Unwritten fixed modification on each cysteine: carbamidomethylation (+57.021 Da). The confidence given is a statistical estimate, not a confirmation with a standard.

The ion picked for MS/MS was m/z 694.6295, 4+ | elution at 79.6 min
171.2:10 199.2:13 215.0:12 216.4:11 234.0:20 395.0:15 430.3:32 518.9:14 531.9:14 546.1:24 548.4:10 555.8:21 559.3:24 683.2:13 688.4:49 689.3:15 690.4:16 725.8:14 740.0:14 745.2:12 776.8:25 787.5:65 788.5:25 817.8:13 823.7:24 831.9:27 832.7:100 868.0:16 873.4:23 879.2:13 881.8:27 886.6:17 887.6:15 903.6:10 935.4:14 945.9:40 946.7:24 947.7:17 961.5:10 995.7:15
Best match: APLFEEKVVDHVLGQVQVVEEPVSK (90%)
Modifications: none
Molecular formula: C126H203N31O39
Calculated monoisotopic mass: 2774.4854 Da
Matched intensity: 39%
Cleavages seen: 8 of 24
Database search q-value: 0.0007
Protein: Trigger factor (tig, A9W5F4)
Residues: 417-441
Species: Methylorubrum extorquens
Observed mass: 2774.489 Da
Order not shown by the fragments: A1-V12, L13-Q15, V16-Q17, P22-V23, S24-K25
Peak assignments: y2 = 234.0, y4 = 430.3, y5 = 559.3, b12(2+) = 683.2, y6 = 688.4, y6 isotope = 689.3, precursor-H2O(4+) = 690.4, y7 = 787.5, y7 isotope = 788.5, b15(2+) = 831.9, y8 = 886.6, b17(2+) = 945.9

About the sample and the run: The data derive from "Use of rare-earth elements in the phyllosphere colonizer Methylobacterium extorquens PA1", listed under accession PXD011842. The sample analysed here came from Methylorubrum extorquens PA1. Recorded for this sample: strain: PA1; material: bacterial cells. Protease used: trypsin. Data were collected with HCD fragmentation on Orbitrap Fusion. Fragments were measured at unit resolution, so match them within 0.5 m/z.